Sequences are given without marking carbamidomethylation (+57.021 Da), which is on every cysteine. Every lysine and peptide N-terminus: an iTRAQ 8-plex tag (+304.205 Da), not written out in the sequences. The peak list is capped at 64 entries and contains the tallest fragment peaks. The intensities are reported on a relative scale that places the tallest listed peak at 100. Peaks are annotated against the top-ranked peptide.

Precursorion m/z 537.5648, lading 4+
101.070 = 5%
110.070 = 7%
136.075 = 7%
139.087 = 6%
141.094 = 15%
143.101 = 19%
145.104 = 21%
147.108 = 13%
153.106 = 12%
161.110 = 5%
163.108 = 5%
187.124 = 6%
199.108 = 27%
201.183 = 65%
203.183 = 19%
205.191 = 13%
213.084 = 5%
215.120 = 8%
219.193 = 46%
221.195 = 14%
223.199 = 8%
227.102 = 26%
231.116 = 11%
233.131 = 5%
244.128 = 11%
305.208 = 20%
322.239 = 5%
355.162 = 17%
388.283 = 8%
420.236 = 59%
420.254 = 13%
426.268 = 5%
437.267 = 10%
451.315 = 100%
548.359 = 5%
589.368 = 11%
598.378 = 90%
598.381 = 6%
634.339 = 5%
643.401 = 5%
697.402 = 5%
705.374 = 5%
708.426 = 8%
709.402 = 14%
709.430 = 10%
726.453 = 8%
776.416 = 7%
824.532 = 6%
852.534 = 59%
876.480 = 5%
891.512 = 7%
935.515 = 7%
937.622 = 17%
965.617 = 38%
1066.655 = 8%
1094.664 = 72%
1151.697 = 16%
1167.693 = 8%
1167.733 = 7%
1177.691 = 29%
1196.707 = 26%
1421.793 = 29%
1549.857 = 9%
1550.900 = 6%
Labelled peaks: 451.315 is y(1) +K; 598.381 is y(2) +F; 420.236 is b(1) +D; 852.534 is b(2) +K; 965.617 is b(3) +I; 1094.664 is b(4) +E; 1421.793 is b(7) +TPE; 1549.857 is b(8) +Q; 708.426 is y(3)-H2O; 935.515 is y(5)-NH3; 1177.691 is b(5)-H2O; 824.532 is a(2); 937.622 is a(3); 101.070 is imm(Q); 305.208 is cleaved tag
Call: DKIETPEQFK (0.99)
Mods: only the fixed ones
Formula: C76[13C]21H159N22[15N]3O28
Matched intensity: 41%
Cleavages seen: 7 of 9
Measured neutral mass: 2146.230 Da
Residues the ladder does not order: T5-E7

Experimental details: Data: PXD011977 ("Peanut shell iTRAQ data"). Sampled organism(s): Arachis hypogaea. The sample: run type: fraction series; material: shell; extract: high-pH reversed-phase peptide fraction; itraq channels: mixed treatment conditions. Digestion protease: trypsin. Source instrument: TripleTOF 5600.